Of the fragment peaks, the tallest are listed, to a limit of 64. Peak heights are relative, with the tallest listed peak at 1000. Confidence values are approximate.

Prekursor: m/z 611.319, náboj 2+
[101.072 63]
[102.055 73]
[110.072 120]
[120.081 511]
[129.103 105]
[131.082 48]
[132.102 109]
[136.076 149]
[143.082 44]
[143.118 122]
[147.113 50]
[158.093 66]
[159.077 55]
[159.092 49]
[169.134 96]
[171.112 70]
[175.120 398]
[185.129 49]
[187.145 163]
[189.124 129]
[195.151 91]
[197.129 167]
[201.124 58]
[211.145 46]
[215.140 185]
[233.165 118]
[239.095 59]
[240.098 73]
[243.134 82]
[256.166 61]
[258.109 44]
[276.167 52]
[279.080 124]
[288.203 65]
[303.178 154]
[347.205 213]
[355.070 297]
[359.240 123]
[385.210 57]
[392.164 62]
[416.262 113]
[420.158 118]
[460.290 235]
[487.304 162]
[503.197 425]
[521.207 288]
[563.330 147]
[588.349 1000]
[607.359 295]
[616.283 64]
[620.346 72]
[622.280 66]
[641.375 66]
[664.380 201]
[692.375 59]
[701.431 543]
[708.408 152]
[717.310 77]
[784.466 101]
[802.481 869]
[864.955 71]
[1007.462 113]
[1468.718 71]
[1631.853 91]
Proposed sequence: C[Pyro-carbamidomethyl]YITLTQALR (likely, 70%)
Precursor neutral mass: 1220.623 Da
Ion assignments:
[101.072 63] Imm-Q
[102.055 73] n/a
[110.072 120] n/a
[120.081 511] n/a
[129.103 105] n/a
[131.082 48] n/a
[132.102 109] n/a
[136.076 149] Imm-Y
[143.082 44] n/a
[143.118 122] n/a
[147.113 50] n/a
[158.093 66] y1-NH3
[159.077 55] n/a
[159.092 49] n/a
[169.134 96] n/a
[171.112 70] n/a
[175.120 398] y1
[185.129 49] internal AL
[187.145 163] internal IT-CO
[189.124 129] n/a
[195.151 91] n/a
[197.129 167] internal IT-H2O
[201.124 58] n/a
[211.145 46] n/a
[215.140 185] internal IT
[233.165 118] n/a
[239.095 59] n/a
[240.098 73] n/a
[243.134 82] n/a
[256.166 61] n/a
[258.109 44] n/a
[276.167 52] n/a
[279.080 124] a2
[288.203 65] y2
[303.178 154] n/a
[347.205 213] n/a
[355.070 297] n/a
[359.240 123] y3
[385.210 57] n/a
[392.164 62] a3
[416.262 113] n/a
[420.158 118] b3
[460.290 235] n/a
[487.304 162] y4
[503.197 425] b4-H2O
[521.207 288] b4
[563.330 147] n/a
[588.349 1000] y5
[607.359 295] n/a
[616.283 64] b5-H2O
[620.346 72] n/a
[622.280 66] n/a
[641.375 66] n/a
[664.380 201] n/a
[692.375 59] n/a
[701.431 543] y6
[708.408 152] n/a
[717.310 77] n/a
[784.466 101] y7-H2O
[802.481 869] y7
[864.955 71] n/a
[1007.462 113] n/a
[1468.718 71] n/a
[1631.853 91] n/a

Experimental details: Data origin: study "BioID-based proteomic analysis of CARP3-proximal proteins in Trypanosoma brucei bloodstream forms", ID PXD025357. The sample analysed here came from Trypanosoma brucei. Protease for the digest: trypsin. Spectra were acquired on Q Exactive. Charge deconvolution was applied to those fragments whose charge was readable.